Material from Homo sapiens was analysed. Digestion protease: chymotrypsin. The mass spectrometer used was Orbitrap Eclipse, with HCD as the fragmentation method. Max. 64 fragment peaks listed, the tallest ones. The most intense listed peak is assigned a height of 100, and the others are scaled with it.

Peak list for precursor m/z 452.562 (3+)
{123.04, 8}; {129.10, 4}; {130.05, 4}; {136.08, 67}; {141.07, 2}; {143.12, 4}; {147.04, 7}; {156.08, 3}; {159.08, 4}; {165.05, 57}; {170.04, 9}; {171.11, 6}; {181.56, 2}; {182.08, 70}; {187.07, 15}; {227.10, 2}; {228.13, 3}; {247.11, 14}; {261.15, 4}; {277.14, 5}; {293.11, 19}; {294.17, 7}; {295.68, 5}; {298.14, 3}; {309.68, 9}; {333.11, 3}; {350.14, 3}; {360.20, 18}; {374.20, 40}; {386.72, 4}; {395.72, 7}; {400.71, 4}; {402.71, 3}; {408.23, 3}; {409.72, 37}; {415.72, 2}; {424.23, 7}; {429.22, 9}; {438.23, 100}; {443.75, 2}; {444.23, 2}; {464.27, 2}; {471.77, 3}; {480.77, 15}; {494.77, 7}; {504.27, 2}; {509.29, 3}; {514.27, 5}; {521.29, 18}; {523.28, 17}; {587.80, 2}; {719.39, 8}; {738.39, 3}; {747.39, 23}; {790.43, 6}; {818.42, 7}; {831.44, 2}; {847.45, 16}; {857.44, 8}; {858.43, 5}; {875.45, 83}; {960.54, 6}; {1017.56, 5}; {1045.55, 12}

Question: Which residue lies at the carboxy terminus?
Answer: Y, tyrosine.

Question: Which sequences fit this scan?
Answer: HRLGGPEAGLGEY 0.99

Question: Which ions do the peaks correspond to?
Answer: 136.08 imm(Y), 143.12 int LG-CO, 159.08 int GE-CO, 171.11 int LG, 182.08 y1, 187.07 int GE, 227.10 int PE, 228.13 int LGG, 261.15 b5^2+, 277.14 b2-NH3, 293.11 y2-H2O, 294.17 b2, 298.14 int PEA, 309.68 b6^2+, 350.14 y3-H2O, 374.20 b7^2+, 400.71 b8-H2O^2+, 409.72 b8^2+, 429.22 b9-H2O^2+, 438.23 b9^2+, 464.27 b4, 494.77 b10^2+, 504.27 b5-NH3, 514.27 b11-H2O^2+, 521.29 b5, 523.28 b11^2+, 587.80 b12^2+, 719.39 a7, 747.39 b7, 790.43 a8, 818.42 b8, 847.45 a9, 857.44 b9-H2O, 858.43 b9-NH3, 875.45 b9, 1017.56 a11, 1045.55 b11

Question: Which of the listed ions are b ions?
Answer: b2, b4, b5, b6, b7, b8, b9, b10, b11 and b12.

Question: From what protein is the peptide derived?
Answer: Ferritin light chain (FTL, P02792), residues 153 to 165.

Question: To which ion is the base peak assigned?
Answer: The m/z 438.23 peak is b9^2+, meaning the first 9 residues (HRLGGPEAG), charge 2+.

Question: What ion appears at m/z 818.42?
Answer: m/z 818.42 represents b8, namely the first 8 residues (HRLGGPEA), charge 1+.